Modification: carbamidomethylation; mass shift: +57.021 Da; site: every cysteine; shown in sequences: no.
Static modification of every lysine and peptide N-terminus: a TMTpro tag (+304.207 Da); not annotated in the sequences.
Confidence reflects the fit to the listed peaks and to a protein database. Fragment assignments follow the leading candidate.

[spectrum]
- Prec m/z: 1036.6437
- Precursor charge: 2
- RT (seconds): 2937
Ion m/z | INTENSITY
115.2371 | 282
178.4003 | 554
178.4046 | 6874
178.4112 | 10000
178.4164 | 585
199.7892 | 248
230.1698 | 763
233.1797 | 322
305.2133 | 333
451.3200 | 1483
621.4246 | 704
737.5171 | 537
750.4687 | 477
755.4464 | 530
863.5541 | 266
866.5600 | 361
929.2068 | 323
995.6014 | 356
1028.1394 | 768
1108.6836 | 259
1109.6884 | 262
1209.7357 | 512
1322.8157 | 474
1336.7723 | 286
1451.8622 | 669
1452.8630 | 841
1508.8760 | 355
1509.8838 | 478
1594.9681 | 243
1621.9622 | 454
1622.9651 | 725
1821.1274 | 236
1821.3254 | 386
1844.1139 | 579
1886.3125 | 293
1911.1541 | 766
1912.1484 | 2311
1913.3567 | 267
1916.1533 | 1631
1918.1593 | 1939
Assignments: {"305.2133": "whole tag", "451.3200": "y1+", "621.4246": "y3+", "737.5171": "b1+", "750.4687": "y4+", "863.5541": "y5+", "866.5600": "b2+", "995.6014": "b3+", "1028.1394": "precursor-NH3++", "1108.6836": "b4+", "1109.6884": "b4+ isotope", "1209.7357": "b5+", "1322.8157": "b6+", "1451.8622": "b7+", "1452.8630": "b7+ isotope", "1508.8760": "b8+", "1509.8838": "b8+ isotope", "1621.9622": "b9+", "1622.9651": "b9+ isotope"}
Leading candidate: KEELTLEGIK
P(correct): 0.99
Modified residues: only the fixed ones
Formula: C75[13C]21H165N15[15N]6O27
Intensity explained: 26%
Bonds covered: 9 of 9
Protein match: Eukaryotic initiation factor 4A-II (EIF4A2, Q14240)
Location: 239-248
Residues the ladder does not order: none

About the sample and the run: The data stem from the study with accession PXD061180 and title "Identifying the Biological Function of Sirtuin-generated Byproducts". The analysed material came from Homo sapiens. Sample details: strain: HCT116; material: cell lysate; extract: soluble fraction after 48-58 °C heat gradient; multiplexed treatments: water control, O-acetyl-ADP-ribose, ADP-ribose, nicotinamide, NAD, AMP (1 mM each). Protein digestion was performed with trypsin. Fragmentation by HCD; spectra measured on Orbitrap Fusion Lumos.